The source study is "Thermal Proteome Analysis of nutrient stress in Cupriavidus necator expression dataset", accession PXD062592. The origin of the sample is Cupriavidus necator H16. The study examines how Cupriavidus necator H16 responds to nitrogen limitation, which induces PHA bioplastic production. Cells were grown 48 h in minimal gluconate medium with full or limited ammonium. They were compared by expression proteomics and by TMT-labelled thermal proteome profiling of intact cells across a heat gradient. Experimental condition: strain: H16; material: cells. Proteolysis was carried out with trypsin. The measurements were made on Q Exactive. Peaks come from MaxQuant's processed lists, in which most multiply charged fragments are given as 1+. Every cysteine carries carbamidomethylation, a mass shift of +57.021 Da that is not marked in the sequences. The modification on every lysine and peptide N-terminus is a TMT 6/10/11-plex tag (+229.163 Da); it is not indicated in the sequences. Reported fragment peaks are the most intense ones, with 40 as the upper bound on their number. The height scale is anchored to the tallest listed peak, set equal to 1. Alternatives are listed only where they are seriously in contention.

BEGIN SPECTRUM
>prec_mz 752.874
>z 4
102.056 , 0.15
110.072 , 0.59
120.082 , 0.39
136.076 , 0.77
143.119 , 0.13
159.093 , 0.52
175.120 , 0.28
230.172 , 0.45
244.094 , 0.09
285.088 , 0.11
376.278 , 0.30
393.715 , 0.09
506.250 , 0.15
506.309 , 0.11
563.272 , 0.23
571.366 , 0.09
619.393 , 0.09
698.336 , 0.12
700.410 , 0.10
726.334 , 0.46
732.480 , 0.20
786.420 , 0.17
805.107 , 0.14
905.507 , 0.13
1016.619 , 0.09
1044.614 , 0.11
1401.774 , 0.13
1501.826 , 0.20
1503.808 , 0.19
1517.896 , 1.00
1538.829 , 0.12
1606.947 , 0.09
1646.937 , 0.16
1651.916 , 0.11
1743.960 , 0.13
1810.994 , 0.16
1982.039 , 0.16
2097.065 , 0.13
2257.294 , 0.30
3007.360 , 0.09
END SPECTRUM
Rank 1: EM[Oxidation]GYWDGDYEPKDTDLLALFR
How sure: secure, 99%
Monoisotopic mass: 3007.4679 Da
Matched intensity: 63%
Residues the ladder does not order: E1-M2, G7-D8, P11-D15, A18-F20
Peak assignments: y1 175.120, y4 506.309, y5 619.393, y6 732.480, y11 1517.896, y12 1646.937, y13²⁺ 905.507, y15 1982.039, y16 2097.065, b2 506.250, b3 563.272, b4 726.334, a4 698.336, internal PKDTD 786.420, E immonium 102.056, F immonium 120.082, Y immonium 136.076, W immonium 159.093, cleaved tag 230.172